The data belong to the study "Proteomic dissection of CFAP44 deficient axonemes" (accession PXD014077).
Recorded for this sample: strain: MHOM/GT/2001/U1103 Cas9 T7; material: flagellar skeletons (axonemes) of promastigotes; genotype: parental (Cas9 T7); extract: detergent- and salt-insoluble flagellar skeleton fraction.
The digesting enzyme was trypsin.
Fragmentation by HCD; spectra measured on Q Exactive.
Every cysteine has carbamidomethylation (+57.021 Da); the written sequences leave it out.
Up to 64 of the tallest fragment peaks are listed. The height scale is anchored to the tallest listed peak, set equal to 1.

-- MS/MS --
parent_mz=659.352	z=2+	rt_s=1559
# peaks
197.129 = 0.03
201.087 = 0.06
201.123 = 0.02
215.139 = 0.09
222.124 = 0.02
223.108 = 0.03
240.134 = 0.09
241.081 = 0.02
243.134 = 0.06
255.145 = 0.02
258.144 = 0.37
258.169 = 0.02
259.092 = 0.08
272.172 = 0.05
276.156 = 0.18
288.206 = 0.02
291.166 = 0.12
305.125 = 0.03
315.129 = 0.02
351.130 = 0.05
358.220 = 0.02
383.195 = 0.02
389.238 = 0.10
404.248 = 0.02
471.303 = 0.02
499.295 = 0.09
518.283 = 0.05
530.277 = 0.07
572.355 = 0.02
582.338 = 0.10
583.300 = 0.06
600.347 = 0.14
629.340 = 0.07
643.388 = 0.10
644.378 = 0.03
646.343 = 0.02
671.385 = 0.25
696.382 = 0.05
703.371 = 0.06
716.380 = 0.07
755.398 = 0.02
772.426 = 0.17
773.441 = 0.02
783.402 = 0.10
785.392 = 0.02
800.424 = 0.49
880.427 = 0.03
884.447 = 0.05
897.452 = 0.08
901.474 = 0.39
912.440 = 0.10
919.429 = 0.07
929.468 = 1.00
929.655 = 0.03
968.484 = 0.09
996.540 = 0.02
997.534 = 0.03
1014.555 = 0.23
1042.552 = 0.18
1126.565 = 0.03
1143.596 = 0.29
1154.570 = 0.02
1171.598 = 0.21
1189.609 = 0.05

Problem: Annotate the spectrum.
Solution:
- 276.16: y2
- 389.24: y3
- 518.28: y4
- 499.30: b5
- 600.35: b6
- 671.39: b7
- 800.42: b8
- 929.47: b9
- 1042.55: b10
- 1171.60: b11
- 258.14: y2-H2O
- 1143.60: y11-H2O
- 582.34: b6-H2O
- 783.40: b8-NH3
- 912.44: b9-NH3
- 1154.57: b11-NH3
- 471.30: a5
- 572.36: a6
- 643.39: a7
- 901.47: a9
- 1014.56: a10
- 197.13: int(TL-H2O)
- 201.09: int(AE)
- 215.14: int(TL)
- 241.08: int(EE-H2O)
- 243.13: int(EL)
- 259.09: int(EE)

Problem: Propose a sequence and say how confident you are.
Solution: RAGTLTAEELEK - confident

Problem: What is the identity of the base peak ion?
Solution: The m/z 929.468 peak is b9, meaning the first 9 residues (RAGTLTAEE), charge 1+.

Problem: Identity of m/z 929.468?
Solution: The peak at m/z 929.468 is the ion b9, which here means the first 9 residues (RAGTLTAEE), charge 1+.